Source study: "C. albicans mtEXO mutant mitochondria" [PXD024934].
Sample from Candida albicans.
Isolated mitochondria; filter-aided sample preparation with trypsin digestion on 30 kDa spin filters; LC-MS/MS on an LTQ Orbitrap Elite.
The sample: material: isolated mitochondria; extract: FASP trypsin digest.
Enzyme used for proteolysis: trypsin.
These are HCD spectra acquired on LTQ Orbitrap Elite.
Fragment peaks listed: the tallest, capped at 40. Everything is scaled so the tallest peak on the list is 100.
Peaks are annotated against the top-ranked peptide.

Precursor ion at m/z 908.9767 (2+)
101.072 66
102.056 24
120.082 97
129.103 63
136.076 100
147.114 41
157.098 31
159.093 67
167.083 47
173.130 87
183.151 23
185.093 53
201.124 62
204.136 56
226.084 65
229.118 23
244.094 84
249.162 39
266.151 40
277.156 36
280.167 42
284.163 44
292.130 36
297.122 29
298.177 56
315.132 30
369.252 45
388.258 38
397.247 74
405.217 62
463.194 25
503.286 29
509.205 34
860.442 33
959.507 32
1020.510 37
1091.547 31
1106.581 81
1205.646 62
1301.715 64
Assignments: 102.056 = a1; 120.082 = Imm-F; 129.103 = y1-18; 147.114 = y1; 204.136 = y2; 226.084 = b2-18; 244.094 = b2; 280.167 = PSI-18 internal; 297.122 = b3-18; 298.177 = PSI internal; 315.132 = b3; 388.258 = y4; 397.247 = PSIV internal; 503.286 = y5; 860.442 = y8; 959.507 = y9; 1106.581 = y10; 1205.646 = y11; 1301.715 = y12-17
Shortlist: {"ENAPSIVFVDEIDAIGK": "99%"}
Chemical formula: C81H129N19O28; Calculated monoisotopic mass: 1815.9254 Da; Mass error: +7.4 ppm; Backbone bonds with an ion: 10 of 16; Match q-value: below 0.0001; Protein match: M-AAA protease subunit (CAALFM_C200700WA, Q5AD10); Location: 463-479; Species: Candida albicans; Observed mass: 1815.939 Da